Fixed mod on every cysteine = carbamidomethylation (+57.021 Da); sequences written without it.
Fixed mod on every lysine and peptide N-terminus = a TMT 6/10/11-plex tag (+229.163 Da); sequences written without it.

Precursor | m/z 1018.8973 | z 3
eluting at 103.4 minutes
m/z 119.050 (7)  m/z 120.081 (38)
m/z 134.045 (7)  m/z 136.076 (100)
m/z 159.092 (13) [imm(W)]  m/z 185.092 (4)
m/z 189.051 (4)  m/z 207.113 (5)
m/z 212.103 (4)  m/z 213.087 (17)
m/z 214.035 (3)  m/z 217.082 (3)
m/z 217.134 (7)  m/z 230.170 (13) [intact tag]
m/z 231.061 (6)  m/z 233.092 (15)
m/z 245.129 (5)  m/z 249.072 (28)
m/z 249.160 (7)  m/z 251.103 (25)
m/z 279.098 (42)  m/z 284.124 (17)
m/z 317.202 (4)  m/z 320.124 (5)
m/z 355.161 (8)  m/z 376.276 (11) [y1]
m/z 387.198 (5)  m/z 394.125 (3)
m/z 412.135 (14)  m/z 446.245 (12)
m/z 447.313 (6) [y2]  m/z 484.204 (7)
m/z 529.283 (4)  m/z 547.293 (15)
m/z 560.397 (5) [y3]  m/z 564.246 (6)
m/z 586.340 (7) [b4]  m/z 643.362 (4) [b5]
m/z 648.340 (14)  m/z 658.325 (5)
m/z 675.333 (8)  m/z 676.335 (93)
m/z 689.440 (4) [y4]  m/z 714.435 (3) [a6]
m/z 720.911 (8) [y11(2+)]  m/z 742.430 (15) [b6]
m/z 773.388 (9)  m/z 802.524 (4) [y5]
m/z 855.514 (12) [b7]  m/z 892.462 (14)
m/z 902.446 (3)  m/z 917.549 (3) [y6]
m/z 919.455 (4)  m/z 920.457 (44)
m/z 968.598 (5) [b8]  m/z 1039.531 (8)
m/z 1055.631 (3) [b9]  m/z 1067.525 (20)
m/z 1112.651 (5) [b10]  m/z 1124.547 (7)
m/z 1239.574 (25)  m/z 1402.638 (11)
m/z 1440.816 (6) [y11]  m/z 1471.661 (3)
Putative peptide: GLADGVILSGWATGSPPSLEDLELAK
Certainty: strong, 90%
Other contenders: none
Modified residues: only the fixed ones | Calculated mass: 3053.6691 Da | Cleavages seen: 14 of 25 | Neutral mass: 3053.670 Da | Stretches of unproven order: G1-D4, W11-S15, P16-E20

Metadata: The biological material was derived from Synechococcus elongatus PCC 7942 = FACHB-805. The sample: strain: PCC 7942. enzyme=trypsin. Run on Q Exactive HF.